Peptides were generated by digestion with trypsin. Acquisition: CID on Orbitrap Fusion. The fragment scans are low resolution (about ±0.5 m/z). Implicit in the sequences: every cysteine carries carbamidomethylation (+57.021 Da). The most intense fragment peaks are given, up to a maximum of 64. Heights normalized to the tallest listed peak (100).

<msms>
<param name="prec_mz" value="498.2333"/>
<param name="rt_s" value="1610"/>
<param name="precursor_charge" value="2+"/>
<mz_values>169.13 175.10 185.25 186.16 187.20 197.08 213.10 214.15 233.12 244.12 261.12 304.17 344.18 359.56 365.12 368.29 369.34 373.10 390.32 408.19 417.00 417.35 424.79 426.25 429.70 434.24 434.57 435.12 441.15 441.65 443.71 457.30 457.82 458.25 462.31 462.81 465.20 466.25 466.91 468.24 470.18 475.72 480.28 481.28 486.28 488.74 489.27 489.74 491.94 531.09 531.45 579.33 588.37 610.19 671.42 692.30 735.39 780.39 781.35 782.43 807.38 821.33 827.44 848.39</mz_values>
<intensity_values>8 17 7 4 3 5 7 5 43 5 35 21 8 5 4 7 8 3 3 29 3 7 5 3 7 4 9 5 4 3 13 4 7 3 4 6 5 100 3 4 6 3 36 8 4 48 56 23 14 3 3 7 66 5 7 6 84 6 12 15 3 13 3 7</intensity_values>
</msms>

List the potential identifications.
M[Oxidation]LM[Oxidation]GNLER
Confidence in the match: high
Also possible: none

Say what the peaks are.
175.10 y1; 233.12 a2; 261.12 b2; 304.17 y2; 408.19 b3; 417.35 y3; 465.20 b4; 489.27 precursor-H2O++; 579.33 b5; 588.37 y5; 692.30 b6; 735.39 y6; 821.33 b7; 848.39 y7

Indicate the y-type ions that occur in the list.
y1, y2, y3, y5, y6 and y7.

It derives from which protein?
GST N-terminal domain-containing protein (AB1Y20_001968, A0AB34J7R3), residues 125 to 132.

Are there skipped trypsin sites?
No missed sites.